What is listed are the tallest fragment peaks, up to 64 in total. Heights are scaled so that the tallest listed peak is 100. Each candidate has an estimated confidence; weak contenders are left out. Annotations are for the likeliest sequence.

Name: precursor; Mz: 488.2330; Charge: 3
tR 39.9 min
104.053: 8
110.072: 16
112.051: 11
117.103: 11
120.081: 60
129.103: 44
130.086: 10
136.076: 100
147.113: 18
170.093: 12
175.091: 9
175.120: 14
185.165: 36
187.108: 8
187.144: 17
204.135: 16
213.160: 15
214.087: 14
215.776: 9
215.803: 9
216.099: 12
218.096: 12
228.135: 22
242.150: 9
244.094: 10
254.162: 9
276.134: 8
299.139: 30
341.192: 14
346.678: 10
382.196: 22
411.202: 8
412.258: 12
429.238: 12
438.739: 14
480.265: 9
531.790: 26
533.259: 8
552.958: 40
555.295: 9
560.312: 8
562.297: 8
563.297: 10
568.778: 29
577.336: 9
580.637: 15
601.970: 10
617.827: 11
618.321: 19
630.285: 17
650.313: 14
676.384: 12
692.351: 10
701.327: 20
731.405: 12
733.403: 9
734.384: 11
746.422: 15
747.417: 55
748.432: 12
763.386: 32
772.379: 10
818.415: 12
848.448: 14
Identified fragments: y1+ 175.12, b9+ 763.39, Imm-H 110.07
Peptide matches:
1. APGQPPGSALC[Carbamidomethyl]HDR, probability 0.60
2. anything else, probability 0.40
Precursor neutral mass: 1461.677 Da

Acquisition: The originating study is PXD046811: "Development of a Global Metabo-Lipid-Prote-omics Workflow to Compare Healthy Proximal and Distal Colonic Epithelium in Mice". Sampled organism(s): Mus musculus. Recorded for this sample: genotype: wild type; health: healthy. Peptides were generated by digestion with trypsin. Instrument used: Q Exactive HF-X. Fragmentation used: HCD.